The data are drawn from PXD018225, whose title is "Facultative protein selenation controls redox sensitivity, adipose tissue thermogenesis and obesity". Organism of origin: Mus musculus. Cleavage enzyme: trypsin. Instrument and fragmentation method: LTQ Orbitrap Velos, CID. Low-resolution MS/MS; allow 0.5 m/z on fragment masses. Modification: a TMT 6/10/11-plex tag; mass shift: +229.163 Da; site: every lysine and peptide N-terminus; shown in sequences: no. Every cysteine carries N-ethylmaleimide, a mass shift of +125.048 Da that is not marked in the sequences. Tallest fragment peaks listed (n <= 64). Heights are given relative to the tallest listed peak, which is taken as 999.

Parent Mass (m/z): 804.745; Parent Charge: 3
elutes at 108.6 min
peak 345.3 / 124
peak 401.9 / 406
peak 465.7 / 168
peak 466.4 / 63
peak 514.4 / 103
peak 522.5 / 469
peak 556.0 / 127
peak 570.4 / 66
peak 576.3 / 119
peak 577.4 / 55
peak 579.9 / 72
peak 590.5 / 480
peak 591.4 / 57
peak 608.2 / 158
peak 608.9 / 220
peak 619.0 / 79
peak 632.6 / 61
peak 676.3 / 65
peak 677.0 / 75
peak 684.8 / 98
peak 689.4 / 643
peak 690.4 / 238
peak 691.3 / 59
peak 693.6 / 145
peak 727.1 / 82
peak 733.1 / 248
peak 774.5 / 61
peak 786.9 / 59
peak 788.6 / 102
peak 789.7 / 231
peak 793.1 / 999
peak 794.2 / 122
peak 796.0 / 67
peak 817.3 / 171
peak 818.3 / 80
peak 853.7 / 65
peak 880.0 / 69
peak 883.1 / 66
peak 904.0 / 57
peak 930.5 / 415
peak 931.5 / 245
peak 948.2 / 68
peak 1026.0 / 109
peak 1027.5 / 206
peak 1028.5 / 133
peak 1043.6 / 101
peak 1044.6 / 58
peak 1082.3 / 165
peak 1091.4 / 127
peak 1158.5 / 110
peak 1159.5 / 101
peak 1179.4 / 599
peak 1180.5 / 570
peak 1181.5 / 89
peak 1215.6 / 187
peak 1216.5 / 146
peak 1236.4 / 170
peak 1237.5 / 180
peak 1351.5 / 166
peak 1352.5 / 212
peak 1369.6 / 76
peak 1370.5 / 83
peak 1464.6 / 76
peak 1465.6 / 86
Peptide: TNMLLQLDGST(-18.01)PICEDIGR
Probability correct: 0.60
Alternatives: TNMLLQLDGS(-18.01)TPICEDIGR, probability 0.25
Peak annotations under the best match:
peak 345.3 / 124 y3
peak 401.9 / 406 b5^2
peak 465.7 / 168 y7^2 or b6^2
peak 466.4 / 63 ?
peak 514.4 / 103 y8^2
peak 522.5 / 469 b7^2
peak 556.0 / 127 y9^2
peak 570.4 / 66 ?
peak 576.3 / 119 b3
peak 577.4 / 55 b3+i
peak 579.9 / 72 b8^2
peak 590.5 / 480 ?
peak 591.4 / 57 ?
peak 608.2 / 158 b9^2
peak 608.9 / 220 ?
peak 619.0 / 79 ?
peak 632.6 / 61 ?
peak 676.3 / 65 y12-H2O^2
peak 677.0 / 75 ?
peak 684.8 / 98 ?
peak 689.4 / 643 b4
peak 690.4 / 238 b4+i
peak 691.3 / 59 ?
peak 693.6 / 145 b11^2
peak 727.1 / 82 ?
peak 733.1 / 248 b12-H2O^2 or y13-H2O^2
peak 774.5 / 61 a5
peak 786.9 / 59 ?
peak 788.6 / 102 ?
peak 789.7 / 231 b13-H2O^2
peak 793.1 / 999 ?
peak 794.2 / 122 ?
peak 796.0 / 67 ?
peak 817.3 / 171 y6
peak 818.3 / 80 y6+i
peak 853.7 / 65 ?
peak 880.0 / 69 ?
peak 883.1 / 66 ?
peak 904.0 / 57 ?
peak 930.5 / 415 b6 or y7
peak 931.5 / 245 ?
peak 948.2 / 68 ?
peak 1026.0 / 109 ?
peak 1027.5 / 206 y8
peak 1028.5 / 133 y8+i
peak 1043.6 / 101 b7
peak 1044.6 / 58 b7+i
peak 1082.3 / 165 ?
peak 1091.4 / 127 b17^2
peak 1158.5 / 110 b8
peak 1159.5 / 101 b8+i
peak 1179.4 / 599 ?
peak 1180.5 / 570 ?
peak 1181.5 / 89 ?
peak 1215.6 / 187 b9
peak 1216.5 / 146 b9+i
peak 1236.4 / 170 ?
peak 1237.5 / 180 ?
peak 1351.5 / 166 ?
peak 1352.5 / 212 y12-NH3
peak 1369.6 / 76 y12
peak 1370.5 / 83 ?
peak 1464.6 / 76 ?
peak 1465.6 / 86 y13-NH3